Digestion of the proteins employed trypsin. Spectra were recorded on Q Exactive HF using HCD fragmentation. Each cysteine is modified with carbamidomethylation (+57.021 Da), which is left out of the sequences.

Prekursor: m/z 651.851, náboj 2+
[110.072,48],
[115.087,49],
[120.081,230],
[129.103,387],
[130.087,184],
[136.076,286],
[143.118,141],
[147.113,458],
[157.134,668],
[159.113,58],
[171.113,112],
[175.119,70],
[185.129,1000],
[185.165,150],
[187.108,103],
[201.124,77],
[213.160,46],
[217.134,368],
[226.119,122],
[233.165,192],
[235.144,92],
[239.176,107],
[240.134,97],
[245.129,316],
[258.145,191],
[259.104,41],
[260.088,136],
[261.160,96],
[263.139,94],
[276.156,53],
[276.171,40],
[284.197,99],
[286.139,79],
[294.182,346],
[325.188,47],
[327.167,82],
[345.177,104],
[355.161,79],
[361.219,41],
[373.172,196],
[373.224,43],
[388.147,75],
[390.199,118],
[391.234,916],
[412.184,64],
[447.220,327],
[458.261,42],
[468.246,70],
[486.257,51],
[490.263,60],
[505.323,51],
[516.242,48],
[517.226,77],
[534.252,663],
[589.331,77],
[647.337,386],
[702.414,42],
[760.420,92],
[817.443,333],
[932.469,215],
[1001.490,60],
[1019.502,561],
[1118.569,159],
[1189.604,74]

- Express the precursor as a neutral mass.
  The value is 1301.687 Da, the product of (m/z − 1.00728) and 2.

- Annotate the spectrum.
  129.103 (y1-H2O); 130.087 (y1-NH3); 143.118 (internal AV-CO); 147.113 (y1); 157.134 (a2); 159.113 (internal VS-CO); 171.113 (internal AV); 185.129 (b2); 187.108 (internal VS); 201.124 (internal LS); 258.145 (y2-H2O); 259.104 (internal SGN); 260.088 (internal SDG); 276.156 (y2); 284.197 (b3); 286.139 (internal DGL); 373.172 (y3-NH3); 388.147 (internal SGNE); 390.199 (y3); 447.220 (y4); 458.261 (a5); 468.246 (b5-H2O); 486.257 (b5); 516.242 (y5-H2O); 517.226 (y5-NH3); 534.252 (y5); 647.337 (y6); 760.420 (y7); 817.443 (y8); 932.469 (y9); 1001.490 (y10-H2O); 1019.502 (y10); 1118.569 (y11); 1189.604 (y12)

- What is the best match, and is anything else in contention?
  LAVSDGLLSGNEK
Assignment confidence: 0.99

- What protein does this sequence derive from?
  Keratin, type I cytoskeletal 19 (Krt19, P19001), residues 72 to 84.